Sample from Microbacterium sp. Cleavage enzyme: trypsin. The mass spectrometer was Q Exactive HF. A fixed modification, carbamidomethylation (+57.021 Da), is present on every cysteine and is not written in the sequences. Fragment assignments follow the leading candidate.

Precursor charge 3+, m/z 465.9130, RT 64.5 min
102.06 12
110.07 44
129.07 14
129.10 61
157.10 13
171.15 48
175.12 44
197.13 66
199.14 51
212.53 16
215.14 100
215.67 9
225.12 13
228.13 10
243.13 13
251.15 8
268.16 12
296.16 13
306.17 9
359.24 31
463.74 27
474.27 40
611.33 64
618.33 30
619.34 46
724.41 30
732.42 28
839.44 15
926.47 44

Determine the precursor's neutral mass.
Taking the proton mass 1.00728 off the m/z and then multiplying by 3 gives 1394.717 Da.

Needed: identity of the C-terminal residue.
Arginine, symbol R.

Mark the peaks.
ion	m/z
y1 +R	175.12
y3 +LA	359.24
y4 +D	474.27
y5 +H	611.33
y5^2+	306.17
y6 +L	724.41
y8 +SD	926.47
y8^2+	463.74
b2 +EL	243.13
b2-H2O	225.12
b3-H2O	296.16
a1	102.06
a2	215.14
AG internal	129.07
GV-CO internal	129.10
GV internal	157.10
AGV internal	228.13
LH internal	251.15
imm H	110.07

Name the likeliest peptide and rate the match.
1. ELAGVSDLHDLAR - firm

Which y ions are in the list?
y1, y3, y4, y5, y6 and y8.

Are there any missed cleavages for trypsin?
The peptide contains none.